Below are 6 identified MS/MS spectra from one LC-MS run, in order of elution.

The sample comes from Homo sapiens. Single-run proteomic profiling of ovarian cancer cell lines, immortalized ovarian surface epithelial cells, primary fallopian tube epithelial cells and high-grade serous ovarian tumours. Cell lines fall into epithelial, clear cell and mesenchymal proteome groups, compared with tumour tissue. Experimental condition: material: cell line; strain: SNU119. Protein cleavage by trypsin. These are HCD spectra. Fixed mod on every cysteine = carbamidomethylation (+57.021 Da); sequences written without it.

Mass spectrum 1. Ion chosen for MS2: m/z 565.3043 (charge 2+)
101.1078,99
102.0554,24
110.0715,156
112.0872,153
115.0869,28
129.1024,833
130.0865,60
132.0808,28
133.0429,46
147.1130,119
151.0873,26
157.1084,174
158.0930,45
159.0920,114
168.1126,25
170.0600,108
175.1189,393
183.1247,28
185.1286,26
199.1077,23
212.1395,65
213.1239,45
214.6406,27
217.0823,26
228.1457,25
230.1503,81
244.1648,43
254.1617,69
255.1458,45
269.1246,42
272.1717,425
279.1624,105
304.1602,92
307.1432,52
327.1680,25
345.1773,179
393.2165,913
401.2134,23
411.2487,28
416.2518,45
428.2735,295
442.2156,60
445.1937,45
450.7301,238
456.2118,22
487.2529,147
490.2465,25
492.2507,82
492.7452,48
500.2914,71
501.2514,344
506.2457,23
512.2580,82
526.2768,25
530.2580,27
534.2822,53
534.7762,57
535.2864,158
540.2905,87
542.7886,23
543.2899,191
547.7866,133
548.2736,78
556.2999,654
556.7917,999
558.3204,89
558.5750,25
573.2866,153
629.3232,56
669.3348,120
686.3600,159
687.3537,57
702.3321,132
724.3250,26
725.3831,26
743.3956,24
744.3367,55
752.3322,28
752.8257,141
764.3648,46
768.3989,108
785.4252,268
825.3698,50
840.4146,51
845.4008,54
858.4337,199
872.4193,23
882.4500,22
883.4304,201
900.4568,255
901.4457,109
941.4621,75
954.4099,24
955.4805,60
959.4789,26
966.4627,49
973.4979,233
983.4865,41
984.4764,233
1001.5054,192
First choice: KTDVEERPR
Est. probability: 99%
Runners-up: none found
Monoisotopic mass: 1128.5887 Da
Share of listed intensity explained: 65%
Protein match: Helicase-like transcription factor (HLTF, Q14527)
Measured neutral mass: 1128.594 Da
Annotation:
556.79 → parent-NH3++
393.22 → y6++
556.30 → parent-H2O++
272.17 → y2
175.12 → y1
501.25 → y8++
428.27 → y3
785.43 → y6
900.46 → y7
450.73 → y7++
984.48 → y8-NH3
883.43 → y7-NH3
858.43 → b7
1001.51 → y8
345.18 → b3
157.11 → y1-H2O
686.36 → y5
112.09 → imm. R-NH3
573.29 → b5
702.33 → b6
669.33 → y5-NH3
768.40 → y6-NH3
279.16 → y4++
101.11 → a1
540.29 → y4-NH3
492.25 → y8-H2O++
230.15 → b2
254.16 → y2-H2O
212.14 → b2-H2O
442.22 → y7-NH3++
955.48 → b8
840.41 → b7-H2O
492.75 → y8-NH3++
445.19 → internal-TDVE
213.12 → b2-NH3
255.15 → y2-NH3
158.09 → y1-NH3
983.49 → y8-H2O
411.25 → y3-NH3
217.08 → internal-TD
327.17 → b3-H2O
102.06 → imm. E
882.45 → y7-H2O

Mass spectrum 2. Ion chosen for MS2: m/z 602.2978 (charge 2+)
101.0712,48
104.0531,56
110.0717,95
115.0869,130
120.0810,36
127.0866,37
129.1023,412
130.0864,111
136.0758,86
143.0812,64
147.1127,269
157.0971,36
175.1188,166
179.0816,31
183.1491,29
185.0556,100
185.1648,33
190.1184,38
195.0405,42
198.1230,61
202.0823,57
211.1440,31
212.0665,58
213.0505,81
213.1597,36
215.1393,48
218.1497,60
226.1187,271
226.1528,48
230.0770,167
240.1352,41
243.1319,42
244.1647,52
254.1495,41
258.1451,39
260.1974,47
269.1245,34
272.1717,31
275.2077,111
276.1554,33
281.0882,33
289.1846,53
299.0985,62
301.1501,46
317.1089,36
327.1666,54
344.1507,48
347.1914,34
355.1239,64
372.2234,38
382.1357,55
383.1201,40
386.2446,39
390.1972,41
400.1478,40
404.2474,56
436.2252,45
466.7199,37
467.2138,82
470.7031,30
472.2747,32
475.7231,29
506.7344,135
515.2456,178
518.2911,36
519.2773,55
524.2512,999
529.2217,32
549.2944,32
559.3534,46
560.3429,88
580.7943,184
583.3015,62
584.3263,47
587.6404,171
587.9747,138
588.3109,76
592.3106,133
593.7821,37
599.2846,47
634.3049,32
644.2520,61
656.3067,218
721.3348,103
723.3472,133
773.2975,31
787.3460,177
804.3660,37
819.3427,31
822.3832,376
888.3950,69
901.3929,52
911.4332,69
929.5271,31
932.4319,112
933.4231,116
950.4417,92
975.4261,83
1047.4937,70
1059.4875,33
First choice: (+43.01)-LPQTSDDEKK
Est. probability: 99%
Runners-up: none found
Monoisotopic mass: 1202.5779 Da
Share of listed intensity explained: 47%
Protein match: SRA stem-loop-interacting RNA-binding protein, mitochondrial (SLIRP, Q9GZT3)
Measured neutral mass: 1202.581 Da
Annotation:
524.25 → y9++
129.10 → a1
822.38 → y7
226.12 → internal-PQ
147.11 → y1
515.25 → y9-H2O++
933.42 → y8-NH3
932.43 → y8-H2O
130.09 → y1-NH3
275.21 → y2
721.33 → y6
950.44 → y8
467.21 → y8-NH3++
1047.49 → y9
198.12 → internal-PQ-CO
644.25 → internal-PQTSDD
404.25 → y3
519.28 → y4
327.17 → internal-PQT
226.15 → a2
101.07 → imm. Q
240.14 → internal-EK-H2O
254.15 → b2
258.15 → internal-EK
804.37 → y7-H2O
466.72 → y8-H2O++
593.78 → parent-NH3++
157.10 → b1
529.22 → internal-PQTSD
634.30 → y5
475.72 → y8++

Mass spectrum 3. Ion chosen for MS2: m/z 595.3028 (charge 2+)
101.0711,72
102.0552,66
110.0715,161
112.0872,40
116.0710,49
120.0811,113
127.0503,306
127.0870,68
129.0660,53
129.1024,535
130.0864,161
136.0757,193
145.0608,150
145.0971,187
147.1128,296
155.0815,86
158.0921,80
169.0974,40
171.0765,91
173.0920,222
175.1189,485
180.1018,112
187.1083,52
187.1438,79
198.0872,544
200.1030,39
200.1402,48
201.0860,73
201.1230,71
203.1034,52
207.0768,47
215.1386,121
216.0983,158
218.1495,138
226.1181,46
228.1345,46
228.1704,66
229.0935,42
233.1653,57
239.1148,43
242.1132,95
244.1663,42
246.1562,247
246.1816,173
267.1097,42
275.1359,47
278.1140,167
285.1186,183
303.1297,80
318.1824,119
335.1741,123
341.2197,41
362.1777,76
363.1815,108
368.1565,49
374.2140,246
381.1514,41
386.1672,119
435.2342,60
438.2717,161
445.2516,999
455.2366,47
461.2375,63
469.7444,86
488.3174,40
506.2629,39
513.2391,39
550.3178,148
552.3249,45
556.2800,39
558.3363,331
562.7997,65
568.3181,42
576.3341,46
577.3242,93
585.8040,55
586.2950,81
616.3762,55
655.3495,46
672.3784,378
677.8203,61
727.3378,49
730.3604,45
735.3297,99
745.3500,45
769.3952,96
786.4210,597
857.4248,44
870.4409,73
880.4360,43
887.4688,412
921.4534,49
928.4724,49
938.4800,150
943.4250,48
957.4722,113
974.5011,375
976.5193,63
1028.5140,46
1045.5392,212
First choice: (+43.01)-TASTNNIAQAR
Est. probability: 99%
Runners-up: none found
Monoisotopic mass: 1188.5847 Da
Share of listed intensity explained: 51%
Protein match: Guanine nucleotide-binding protein G(I)/G(S)/G(O) subunit gamma-12 (GNG12, Q9UBI6)
Measured neutral mass: 1188.591 Da
Annotation:
445.25 → y4
786.42 → y7
198.09 → b2-H2O
175.12 → y1
887.47 → y8
672.38 → y6
974.50 → y9
558.34 → y5
246.16 → y2
374.21 → y3
1045.54 → y10
285.12 → b3-H2O
216.10 → b2
145.06 → b1
386.17 → b4-H2O
957.47 → y9-NH3
769.40 → y7-NH3
586.30 → parent-H2O++
158.09 → y1-NH3
303.13 → b3
870.44 → y8-NH3
101.07 → imm. Q
435.23 → y8-H2O++
727.34 → b7-H2O
200.14 → internal-NI-CO
275.14 → a3
228.13 → internal-NI
655.35 → y6-NH3
1028.51 → y10-NH3
745.35 → b7
229.09 → internal-NN
112.09 → imm. R-NH3
200.10 → internal-AQ

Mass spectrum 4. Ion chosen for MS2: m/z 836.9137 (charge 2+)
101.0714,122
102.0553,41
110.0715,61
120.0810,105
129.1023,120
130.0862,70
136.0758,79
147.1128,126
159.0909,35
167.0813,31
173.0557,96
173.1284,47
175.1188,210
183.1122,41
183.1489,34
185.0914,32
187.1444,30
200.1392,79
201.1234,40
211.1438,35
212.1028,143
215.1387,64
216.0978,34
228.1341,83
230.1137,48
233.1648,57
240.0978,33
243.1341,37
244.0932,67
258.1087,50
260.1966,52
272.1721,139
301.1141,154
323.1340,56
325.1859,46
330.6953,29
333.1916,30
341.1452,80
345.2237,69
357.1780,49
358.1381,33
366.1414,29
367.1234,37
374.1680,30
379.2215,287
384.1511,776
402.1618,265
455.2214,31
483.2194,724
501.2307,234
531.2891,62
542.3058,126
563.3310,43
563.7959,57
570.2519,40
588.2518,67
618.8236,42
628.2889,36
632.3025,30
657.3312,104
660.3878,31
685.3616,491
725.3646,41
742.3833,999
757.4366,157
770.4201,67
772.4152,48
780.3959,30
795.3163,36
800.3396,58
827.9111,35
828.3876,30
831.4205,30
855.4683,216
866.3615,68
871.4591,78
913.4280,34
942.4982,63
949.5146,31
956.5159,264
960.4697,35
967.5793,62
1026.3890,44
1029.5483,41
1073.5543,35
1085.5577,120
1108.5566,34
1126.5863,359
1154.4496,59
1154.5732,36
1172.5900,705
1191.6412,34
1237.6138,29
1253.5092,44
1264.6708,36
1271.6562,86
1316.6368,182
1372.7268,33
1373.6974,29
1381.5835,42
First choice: (+43.01)-EQTVSETLGPGGEAVR
Est. probability: 99%
Runners-up: none found
Monoisotopic mass: 1671.8064 Da
Share of listed intensity explained: 62%
Protein match: Protein FAM83H (FAM83H, Q6ZRV2)
Measured neutral mass: 1671.813 Da
Annotation:
742.38 → y8
384.15 → b3-H2O
483.22 → b4-H2O
1172.59 → y12
685.36 → y7
402.16 → b3
956.52 → y10
501.23 → b4
855.47 → y9
175.12 → y1
301.11 → b2
212.10 → internal-GPG
101.07 → imm. Q
1085.56 → y11
173.06 → b1
1271.66 → y13
341.15 → internal-PGGE
345.22 → y3
244.09 → internal-GGE
215.14 → internal-TL
531.29 → y5
800.34 → b7-H2O
258.11 → internal-GEA
357.18 → internal-GEAV
230.11 → internal-QT
173.13 → internal-TV-CO
325.19 → internal-LGPG
102.06 → imm. E
183.11 → internal-TV-H2O
201.12 → internal-TV
570.25 → b5-H2O
1154.57 → y12-H2O
827.91 → parent-H2O++
913.43 → b8-H2O
240.10 → internal-GEA-H2O
187.14 → internal-TL-CO
374.17 → a3

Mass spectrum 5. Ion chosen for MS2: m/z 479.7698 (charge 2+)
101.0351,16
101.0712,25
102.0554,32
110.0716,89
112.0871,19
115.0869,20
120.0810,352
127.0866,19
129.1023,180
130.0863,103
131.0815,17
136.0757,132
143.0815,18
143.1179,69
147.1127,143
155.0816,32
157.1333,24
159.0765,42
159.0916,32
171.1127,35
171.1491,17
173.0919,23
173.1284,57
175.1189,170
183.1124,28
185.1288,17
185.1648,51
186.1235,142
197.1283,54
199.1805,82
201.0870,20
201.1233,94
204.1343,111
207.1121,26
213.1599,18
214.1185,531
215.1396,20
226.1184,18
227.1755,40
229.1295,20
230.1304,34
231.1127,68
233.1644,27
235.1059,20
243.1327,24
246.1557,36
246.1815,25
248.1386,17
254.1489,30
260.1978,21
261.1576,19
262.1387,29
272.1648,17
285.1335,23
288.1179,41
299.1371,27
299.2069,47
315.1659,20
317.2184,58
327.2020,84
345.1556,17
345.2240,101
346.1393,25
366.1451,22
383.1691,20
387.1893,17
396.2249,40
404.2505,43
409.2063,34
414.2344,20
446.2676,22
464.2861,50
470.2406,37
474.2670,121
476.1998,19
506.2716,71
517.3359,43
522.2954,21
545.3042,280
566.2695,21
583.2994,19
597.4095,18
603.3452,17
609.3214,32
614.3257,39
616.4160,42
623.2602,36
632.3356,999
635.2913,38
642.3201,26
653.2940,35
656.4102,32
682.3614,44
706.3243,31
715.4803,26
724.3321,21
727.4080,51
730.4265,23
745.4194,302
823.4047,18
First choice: (+43.01)-GLLSAEVAR
Est. probability: 99%
Runners-up: none found
Monoisotopic mass: 957.5243 Da
Share of listed intensity explained: 55%
Protein match: Plectin (PLEC, Q15149)
Measured neutral mass: 957.525 Da
Annotation:
632.34 → y6
214.12 → b2
745.42 → y7
545.30 → y5
175.12 → y1
186.12 → a2
474.27 → y4
345.22 → y3
201.12 → internal-LS
327.20 → b3
199.18 → internal-LL-CO
143.12 → internal-VA-CO
173.13 → internal-LS-CO
727.41 → y7-H2O
299.21 → a3
159.08 → internal-SA
288.12 → internal-SAE
396.22 → b4-H2O
227.18 → internal-LL
246.16 → y2
171.11 → internal-VA
102.06 → imm. E
183.11 → internal-LS-H2O
173.09 → internal-AE-CO
414.23 → b4
201.09 → internal-AE
229.13 → y2-NH3
112.09 → imm. R-NH3
131.08 → internal-SA-CO
387.19 → internal-SAEV
101.04 → b1

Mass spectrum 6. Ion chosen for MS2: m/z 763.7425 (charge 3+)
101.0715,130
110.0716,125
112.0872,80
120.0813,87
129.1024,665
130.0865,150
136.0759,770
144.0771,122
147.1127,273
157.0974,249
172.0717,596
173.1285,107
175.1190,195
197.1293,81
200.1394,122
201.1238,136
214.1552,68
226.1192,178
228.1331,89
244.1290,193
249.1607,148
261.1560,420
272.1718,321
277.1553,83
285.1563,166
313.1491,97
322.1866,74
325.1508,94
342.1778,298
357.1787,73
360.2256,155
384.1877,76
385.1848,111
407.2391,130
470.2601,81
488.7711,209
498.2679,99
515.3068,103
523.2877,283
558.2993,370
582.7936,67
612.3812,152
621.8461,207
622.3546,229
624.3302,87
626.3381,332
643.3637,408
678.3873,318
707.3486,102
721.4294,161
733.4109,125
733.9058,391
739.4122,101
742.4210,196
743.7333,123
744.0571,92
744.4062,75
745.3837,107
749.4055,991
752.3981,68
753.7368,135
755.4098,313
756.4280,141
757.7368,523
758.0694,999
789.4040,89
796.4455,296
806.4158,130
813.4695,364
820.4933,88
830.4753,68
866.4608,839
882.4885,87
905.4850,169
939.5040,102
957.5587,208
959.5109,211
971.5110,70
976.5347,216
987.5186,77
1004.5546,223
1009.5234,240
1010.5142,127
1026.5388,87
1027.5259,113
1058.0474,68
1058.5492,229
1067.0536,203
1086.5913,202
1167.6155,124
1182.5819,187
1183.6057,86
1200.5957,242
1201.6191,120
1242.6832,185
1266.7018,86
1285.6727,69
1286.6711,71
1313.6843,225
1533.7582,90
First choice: (+43.01)-LSSARPGGLGSSSLYGLGASRPR
Est. probability: 99%
Runners-up: none found
Monoisotopic mass: 2288.1985 Da
Share of listed intensity explained: 53%
Protein match: Keratin, type II cytoskeletal 7 (KRT7, P08729)
Measured neutral mass: 2288.206 Da
Annotation:
758.07 → parent-NH3+++
866.46 → y18++
136.08 → imm. Y
129.10 → a1
757.74 → parent-H2O+++
643.36 → y6
558.30 → b5
813.47 → y8
626.34 → y6-NH3
272.17 → y2
796.45 → y8-NH3
157.10 → b1
1200.60 → b13
1009.52 → b21++
1058.55 → y22-NH3++
1313.68 → b14
976.53 → y9
959.51 → y9-NH3
488.77 → y9++
1067.05 → y22++
175.12 → y1
244.13 → b2
1182.58 → b13-H2O
226.12 → b2-H2O
285.16 → internal-GGLG
249.16 → internal-LY-CO
201.12 → internal-SL
407.24 → y8++
173.13 → internal-SL-CO
515.31 → y4
939.50 → b10
739.41 → y7-NH3
313.15 → b3-H2O
1533.76 → b16
228.13 → internal-GGL
1026.54 → b11
882.49 → b9
277.16 → internal-LY
470.26 → b10++
112.09 → imm. R-NH3
384.19 → b4-H2O
322.19 → y6++
971.51 → y20-NH3++
752.40 → y15-NH3++
1058.05 → b22++